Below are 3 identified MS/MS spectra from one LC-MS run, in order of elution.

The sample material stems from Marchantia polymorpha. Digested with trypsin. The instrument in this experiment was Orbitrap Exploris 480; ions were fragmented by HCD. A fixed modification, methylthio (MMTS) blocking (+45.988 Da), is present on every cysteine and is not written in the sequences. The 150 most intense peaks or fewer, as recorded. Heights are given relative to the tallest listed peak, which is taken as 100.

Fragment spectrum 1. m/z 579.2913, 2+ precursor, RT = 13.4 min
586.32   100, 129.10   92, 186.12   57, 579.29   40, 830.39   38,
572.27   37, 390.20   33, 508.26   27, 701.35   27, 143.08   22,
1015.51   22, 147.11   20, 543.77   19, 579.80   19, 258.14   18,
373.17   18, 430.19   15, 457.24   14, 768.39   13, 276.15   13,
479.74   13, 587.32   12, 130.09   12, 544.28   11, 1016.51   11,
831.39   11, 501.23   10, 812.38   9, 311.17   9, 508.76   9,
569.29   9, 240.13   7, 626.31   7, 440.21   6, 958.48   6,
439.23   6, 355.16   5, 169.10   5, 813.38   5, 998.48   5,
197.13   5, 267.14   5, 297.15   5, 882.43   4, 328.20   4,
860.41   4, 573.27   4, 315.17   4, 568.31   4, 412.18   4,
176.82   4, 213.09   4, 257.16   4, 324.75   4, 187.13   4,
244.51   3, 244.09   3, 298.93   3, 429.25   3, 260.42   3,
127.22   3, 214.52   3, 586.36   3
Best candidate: AAGKEDPVNEK
Estimated probability: 99%
Bonds covered: 9 of 10
Species: Marchantia polymorpha
Fragment assignments:
y1	147.11
y2	276.15
y3	390.20
y5	586.32
y6	701.35
y7	830.39
y8	958.48
y8^2	479.74
y9	1015.51
y9^2	508.26
y10^2	543.77
b2	143.08
b4	328.20
b5	457.24
b6	572.27
b8	768.39
b9	882.43
y1-H2O	129.10
y1-NH3	130.09
y2-H2O	258.14
y3-NH3	373.17
y5-H2O	568.31
y5-NH3	569.29
y7-H2O	812.38
y9-NH3	998.48
b4-NH3	311.17
b5-H2O	439.23
b5-NH3	440.21
a5	429.25
prec^2	579.29
int. GK	186.12
int. PV	197.13
int. NE	244.09
int. AGK	257.16
int. GKE-H2O	297.15
int. GKE	315.17
int. GKED	430.19
int. GK M+1	187.13
y9^2 M+1	508.76
y10^2 M+1	544.28
b6 M+1	573.27
prec^2 M+1	579.80
y5 M+1	587.32
y7-H2O M+1	813.38
y7 M+1	831.39
y9 M+1	1016.51

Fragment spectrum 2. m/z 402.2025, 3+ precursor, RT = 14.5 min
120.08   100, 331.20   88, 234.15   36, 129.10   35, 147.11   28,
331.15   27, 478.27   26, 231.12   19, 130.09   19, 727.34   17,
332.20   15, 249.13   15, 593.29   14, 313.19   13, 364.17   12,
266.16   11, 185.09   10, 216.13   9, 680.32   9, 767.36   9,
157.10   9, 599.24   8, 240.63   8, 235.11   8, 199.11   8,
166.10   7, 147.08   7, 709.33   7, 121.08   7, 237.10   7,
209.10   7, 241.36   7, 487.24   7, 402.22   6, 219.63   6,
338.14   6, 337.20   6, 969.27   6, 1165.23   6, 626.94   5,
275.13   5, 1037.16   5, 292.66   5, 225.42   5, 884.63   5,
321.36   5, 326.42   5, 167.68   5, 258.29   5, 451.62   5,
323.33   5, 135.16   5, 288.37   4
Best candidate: KHATSSDFPSK
Estimated probability: 99%
Bonds covered: 9 of 10
Fragment assignments:
y1	147.11
y2	234.15
y3	331.20
y3^2	166.10
y4	478.27
y5	593.29
y6	680.32
y7	767.36
b2	266.16
b3	337.20
b4^2	219.63
b7	727.34
b7^2	364.17
y1-H2O	129.10
y1-NH3	130.09
y2-H2O	216.13
y3-H2O	313.19
y3-H2O^2	157.10
y4-NH3^2	231.12
b2-NH3	249.13
b7-H2O	709.33
int. PS	185.09
int. HA	209.10
F immonium	120.08
F immonium M+1	121.08
y3 M+1	332.20

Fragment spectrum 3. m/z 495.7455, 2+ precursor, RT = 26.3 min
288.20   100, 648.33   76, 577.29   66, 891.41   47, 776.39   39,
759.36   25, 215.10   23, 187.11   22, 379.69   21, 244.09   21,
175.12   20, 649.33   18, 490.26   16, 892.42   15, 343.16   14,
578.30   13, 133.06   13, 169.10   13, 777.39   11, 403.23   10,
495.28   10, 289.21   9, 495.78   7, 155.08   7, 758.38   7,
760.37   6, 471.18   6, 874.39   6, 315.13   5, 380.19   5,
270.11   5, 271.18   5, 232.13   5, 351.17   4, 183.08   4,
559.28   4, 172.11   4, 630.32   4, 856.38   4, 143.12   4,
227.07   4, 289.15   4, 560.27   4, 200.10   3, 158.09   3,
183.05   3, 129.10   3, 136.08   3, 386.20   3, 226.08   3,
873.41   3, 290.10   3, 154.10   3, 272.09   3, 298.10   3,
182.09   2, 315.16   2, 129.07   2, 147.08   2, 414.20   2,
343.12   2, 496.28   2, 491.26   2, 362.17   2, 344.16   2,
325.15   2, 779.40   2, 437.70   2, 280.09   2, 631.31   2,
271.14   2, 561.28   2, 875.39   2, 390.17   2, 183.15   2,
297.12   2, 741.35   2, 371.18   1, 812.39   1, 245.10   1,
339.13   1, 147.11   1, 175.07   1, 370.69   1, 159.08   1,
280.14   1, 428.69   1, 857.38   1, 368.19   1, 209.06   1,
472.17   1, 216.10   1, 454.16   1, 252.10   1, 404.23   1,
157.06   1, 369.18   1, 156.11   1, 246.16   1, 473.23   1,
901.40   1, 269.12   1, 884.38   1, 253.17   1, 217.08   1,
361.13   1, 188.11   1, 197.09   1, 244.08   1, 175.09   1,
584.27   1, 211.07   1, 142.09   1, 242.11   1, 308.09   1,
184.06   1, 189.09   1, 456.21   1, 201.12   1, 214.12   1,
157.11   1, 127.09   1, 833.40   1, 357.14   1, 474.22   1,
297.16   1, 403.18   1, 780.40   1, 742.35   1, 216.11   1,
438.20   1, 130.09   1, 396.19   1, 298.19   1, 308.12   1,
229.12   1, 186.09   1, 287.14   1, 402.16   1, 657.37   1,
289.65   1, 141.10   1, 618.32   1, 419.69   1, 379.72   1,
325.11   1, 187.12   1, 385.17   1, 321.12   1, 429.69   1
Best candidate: VDQASSDLR
Estimated probability: 99%
Bonds covered: 8 of 8
Fragment assignments:
y1	175.12
y2	288.20
y3	403.23
y4	490.26
y5	577.29
y5^2	289.15
y6	648.33
y7	776.39
y8	891.41
b2	215.10
b3	343.16
b4	414.20
y1-H2O	157.11
y1-NH3	158.09
y2-NH3	271.18
y3-NH3	386.20
y4-NH3	473.23
y5-H2O	559.28
y5-H2O^2	280.14
y6-H2O	630.32
y6-NH3	631.31
y7-H2O	758.38
y7-NH3	759.36
y7-H2O^2	379.69
y8-H2O	873.41
y8-NH3	874.39
y8-NH3^2	437.70
b2-H2O	197.09
b3-H2O	325.15
b4-H2O	396.19
a2	187.11
a3	315.16
int. SS-CO	147.08
int. SS-H2O	157.06
int. AS	159.08
int. QA-CO	172.11
int. SS	175.07
int. QA	200.10
int. DL-CO	201.12
int. DQ-CO	216.10
int. DL	229.12
int. DQ	244.09
int. QAS-H2O	269.12
int. SSD-H2O	272.09
int. QAS	287.14
int. SSD	290.10
int. DQA	315.13
int. ASSD	361.13
int. DQAS	402.16
int. SSDL	403.18
a2 M+1	188.11
b2 M+1	216.11
int. DQ M+1	245.10
y2 M+1	289.21
y5^2 M+1	289.65
b3 M+1	344.16
y7-H2O^2 M+1	380.19
y3 M+1	404.23
y8-NH3^2 M+1	438.20
y4 M+1	491.26
y5 M+1	578.30
y6 M+1	649.33
y7-NH3 M+1	760.37
y7 M+1	777.39
y8-NH3 M+1	875.39
y8 M+1	892.42